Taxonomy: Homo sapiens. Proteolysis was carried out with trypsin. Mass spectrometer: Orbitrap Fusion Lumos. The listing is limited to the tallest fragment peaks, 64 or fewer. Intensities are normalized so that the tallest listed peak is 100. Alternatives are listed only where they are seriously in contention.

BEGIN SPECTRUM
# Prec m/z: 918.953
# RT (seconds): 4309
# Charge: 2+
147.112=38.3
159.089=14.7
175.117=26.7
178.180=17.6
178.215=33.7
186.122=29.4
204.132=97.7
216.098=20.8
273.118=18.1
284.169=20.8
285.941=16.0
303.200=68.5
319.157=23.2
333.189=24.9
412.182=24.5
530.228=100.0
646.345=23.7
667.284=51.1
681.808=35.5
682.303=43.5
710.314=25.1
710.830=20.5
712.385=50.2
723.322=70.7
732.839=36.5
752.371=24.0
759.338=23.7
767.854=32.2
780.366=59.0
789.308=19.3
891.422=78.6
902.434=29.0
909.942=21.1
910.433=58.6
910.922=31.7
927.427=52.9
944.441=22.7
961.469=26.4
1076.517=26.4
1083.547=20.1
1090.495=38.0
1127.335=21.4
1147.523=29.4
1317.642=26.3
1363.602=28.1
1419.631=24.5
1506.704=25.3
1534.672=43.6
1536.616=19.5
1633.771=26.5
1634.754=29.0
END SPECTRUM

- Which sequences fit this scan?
  (pyro)-QRFDHIFYTGNTAVGK (99%)

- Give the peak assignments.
  147.11,y1
186.12,y2-H2O
204.13,y2
216.10,int(NT)
273.12,int(TGN)
303.20,y3
412.18,int(FYT)
530.23,b4
646.35,y7
667.28,b5
681.81,b11^2
723.32,b12-H2O^2
752.37,a6
759.34,b13-NH3^2
767.85,b13^2
780.37,b6
909.94,precursor-H2O^2
910.43,precursor-NH3^2
927.43,b7
1090.50,b8
1506.70,a13
1534.67,b13
1633.77,b14